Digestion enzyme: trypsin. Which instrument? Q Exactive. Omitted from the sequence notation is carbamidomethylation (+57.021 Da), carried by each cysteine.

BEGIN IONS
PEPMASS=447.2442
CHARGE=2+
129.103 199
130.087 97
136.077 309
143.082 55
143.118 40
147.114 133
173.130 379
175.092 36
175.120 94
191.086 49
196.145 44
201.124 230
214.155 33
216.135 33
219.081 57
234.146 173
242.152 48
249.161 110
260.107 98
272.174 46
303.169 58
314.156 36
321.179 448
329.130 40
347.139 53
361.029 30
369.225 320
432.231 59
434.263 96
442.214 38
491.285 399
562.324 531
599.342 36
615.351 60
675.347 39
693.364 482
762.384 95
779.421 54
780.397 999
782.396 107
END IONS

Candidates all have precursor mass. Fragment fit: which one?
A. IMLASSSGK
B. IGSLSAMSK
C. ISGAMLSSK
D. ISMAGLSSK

ISMAGLSSK, candidate D. b and y ions matched: 2 for A, 3 for B, 7 for C and 9 for D.

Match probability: 99%
Fragment annotation: {"y1-H2O": 129.10, "y1-NH3": 130.09, "y1": 147.11, "a2": 173.13, "internal-SM-CO": 191.09, "b2": 201.12, "y2-H2O": 216.14, "internal-SM": 219.08, "y2": 234.15, "internal-AGL": 242.15, "internal-MAG": 260.11, "y3-H2O": 303.17, "b3-H2O": 314.16, "y3": 321.18, "internal-SMAG": 347.14, "y4": 434.26, "b5-H2O": 442.21, "y5": 491.29, "y6": 562.32, "y7-H2O": 675.35, "y7": 693.36, "y8-H2O": 762.38, "y8": 780.40}